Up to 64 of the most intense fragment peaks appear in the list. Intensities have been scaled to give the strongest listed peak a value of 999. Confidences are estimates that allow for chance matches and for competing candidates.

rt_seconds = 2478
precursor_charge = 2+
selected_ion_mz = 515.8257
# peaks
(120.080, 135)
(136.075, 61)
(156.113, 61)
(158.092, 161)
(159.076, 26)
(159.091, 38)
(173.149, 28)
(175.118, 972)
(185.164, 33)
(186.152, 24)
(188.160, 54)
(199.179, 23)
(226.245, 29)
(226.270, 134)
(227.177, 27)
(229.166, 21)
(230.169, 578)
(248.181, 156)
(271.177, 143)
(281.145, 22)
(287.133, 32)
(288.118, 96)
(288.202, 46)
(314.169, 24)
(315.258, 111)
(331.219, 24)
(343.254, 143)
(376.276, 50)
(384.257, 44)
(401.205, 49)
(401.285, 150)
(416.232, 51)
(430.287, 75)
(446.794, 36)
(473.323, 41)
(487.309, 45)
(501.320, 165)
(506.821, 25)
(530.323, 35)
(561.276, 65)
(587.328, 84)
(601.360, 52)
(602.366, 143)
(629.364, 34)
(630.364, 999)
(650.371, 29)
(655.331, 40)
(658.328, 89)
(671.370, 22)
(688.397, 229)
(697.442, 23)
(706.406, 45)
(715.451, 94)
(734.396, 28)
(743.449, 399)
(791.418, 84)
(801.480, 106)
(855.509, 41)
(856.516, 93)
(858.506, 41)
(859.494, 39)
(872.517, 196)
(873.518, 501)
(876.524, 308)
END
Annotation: y1+ (175.118) | y2+ (288.202) | y3+ (401.285) | y4+ (530.323) | y5+ (601.360) | y6+ (688.397) | b1+ (343.254) | b2+ (430.287) | b3+ (501.320) | b4+ (630.364) | b5+ (743.449) | y1-NH3+ (158.092) | y2-NH3+ (271.177) | y3-NH3+ (384.257) | y6-NH3+ (671.370) | a1+ (315.258) | a3+ (473.323) | a4+ (602.366) | a5+ (715.451) | precursor-H2O++ (506.821) | internal-SA (159.076) | internal-SAE (288.118) | internal-AEI (314.169) | internal-SAEI (401.205) | tag ion (230.169)
Sequence: [+229.1629]-LSAEILR (confidence 50%); [+229.1629]-ISAELIR (confidence 50%)
These differ only by I and L, which have the same mass.

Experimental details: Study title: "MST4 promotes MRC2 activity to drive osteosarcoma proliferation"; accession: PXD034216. The sample comes from Homo sapiens. Sample details: strain: SaOS-2; material: osteosarcoma cells; tmt mix: MST4 overexpression and empty vector control, three replicates each. Enzyme used for proteolysis: trypsin. MS instrument: Orbitrap Fusion | fragmentation: HCD.